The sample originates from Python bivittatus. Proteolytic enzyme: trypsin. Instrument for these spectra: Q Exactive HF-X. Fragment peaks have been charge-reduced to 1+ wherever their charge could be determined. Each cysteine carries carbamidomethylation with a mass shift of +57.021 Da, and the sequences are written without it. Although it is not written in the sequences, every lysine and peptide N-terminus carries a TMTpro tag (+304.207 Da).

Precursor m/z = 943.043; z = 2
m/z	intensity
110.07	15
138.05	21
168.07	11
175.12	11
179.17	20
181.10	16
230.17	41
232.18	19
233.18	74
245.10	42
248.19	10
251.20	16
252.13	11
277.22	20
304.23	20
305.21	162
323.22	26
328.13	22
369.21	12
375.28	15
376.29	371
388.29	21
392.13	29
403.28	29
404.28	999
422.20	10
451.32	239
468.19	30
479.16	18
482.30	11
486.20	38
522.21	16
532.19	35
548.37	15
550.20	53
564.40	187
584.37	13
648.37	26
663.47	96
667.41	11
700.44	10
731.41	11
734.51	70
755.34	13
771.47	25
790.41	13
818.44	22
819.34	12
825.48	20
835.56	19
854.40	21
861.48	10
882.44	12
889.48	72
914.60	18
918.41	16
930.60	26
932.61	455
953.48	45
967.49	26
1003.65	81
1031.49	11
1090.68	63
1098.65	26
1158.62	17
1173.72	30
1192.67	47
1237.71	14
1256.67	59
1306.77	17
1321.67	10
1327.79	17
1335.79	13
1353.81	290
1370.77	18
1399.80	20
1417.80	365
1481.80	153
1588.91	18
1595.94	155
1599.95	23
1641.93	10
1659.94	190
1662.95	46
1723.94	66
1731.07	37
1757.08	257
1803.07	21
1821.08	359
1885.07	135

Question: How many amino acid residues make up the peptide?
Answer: A total of 12 residues.

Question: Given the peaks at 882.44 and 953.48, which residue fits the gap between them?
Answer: Observed 71.04, residue mass 71.04, matched to alanine (A).

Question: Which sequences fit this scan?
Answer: VPM[Oxidation]M[Oxidation]SAPTAVLK
Confidence in the match: confident, 99%

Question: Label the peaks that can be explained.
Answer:
245.10,internal PM[Oxidation]
305.21,cleaved tag
369.21,internal PTAV
376.29,a1+
392.13,internal PM[Oxidation]M[Oxidation]
404.28,b1+
451.32,y1+
479.16,internal PM[Oxidation]M[Oxidation]S
482.30,internal PTAVL
550.20,internal PM[Oxidation]M[Oxidation]SA
564.40,y2+
584.37,b3-CH4SO+
648.37,b3+
663.47,y3+
731.41,b4-CH4SO+
734.51,y4+
818.44,b5-CH4SO+
835.56,y5+
882.44,b5+
889.48,b6-CH4SO+
914.60,y6-H2O+
932.61,y6+
953.48,b6+
1003.65,y7+
1090.68,y8+
1158.62,b9-CH4SO+
1173.72,y9-CH4SO+
1237.71,y9+
1321.67,b10+
1370.77,b11-CH4SO+
1417.80,y11-CH4SO+
1481.80,y11+
1885.07,p+

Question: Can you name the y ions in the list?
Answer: y1, y2, y3, y4, y5, y6, y7, y8, y9 and y11.

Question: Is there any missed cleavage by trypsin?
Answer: Missed cleavages: none.